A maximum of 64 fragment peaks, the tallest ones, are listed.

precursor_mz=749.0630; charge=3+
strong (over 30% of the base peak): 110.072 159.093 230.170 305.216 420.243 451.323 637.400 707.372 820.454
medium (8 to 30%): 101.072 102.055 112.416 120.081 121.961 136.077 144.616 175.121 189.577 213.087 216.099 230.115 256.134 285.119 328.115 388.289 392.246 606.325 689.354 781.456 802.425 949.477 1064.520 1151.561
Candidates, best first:
1) (tmtpro)-DWTLEDSSQELWK(tmtpro)	near certain, 99%
Chemical formula: C89[13C]14H155N19[15N]4O32; Monoisotopic mass: 2244.1560 Da; Mass error: +5.0 ppm; Matched intensity: 63%; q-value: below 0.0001; Order not fixed by the main ion series: E5-D6, S8-L11
Interpreted peaks: 451.323 y1, 637.400 y2, 707.372 b3, 820.454 b4, 420.243 b1, 159.093 imm. W, 305.216 cleaved tag, 689.354 b3-H2O, 1064.520 b6, 606.325 b2, 101.072 imm. Q, 392.246 a1, 216.099 int(SQ), 1151.561 b7, 102.055 imm. E

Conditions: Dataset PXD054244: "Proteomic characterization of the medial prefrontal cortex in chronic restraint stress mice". Taxonomy: Mus musculus. Recorded for this sample: material: medial prefrontal cortex. The digestion used trypsin. Run on Orbitrap Fusion Lumos.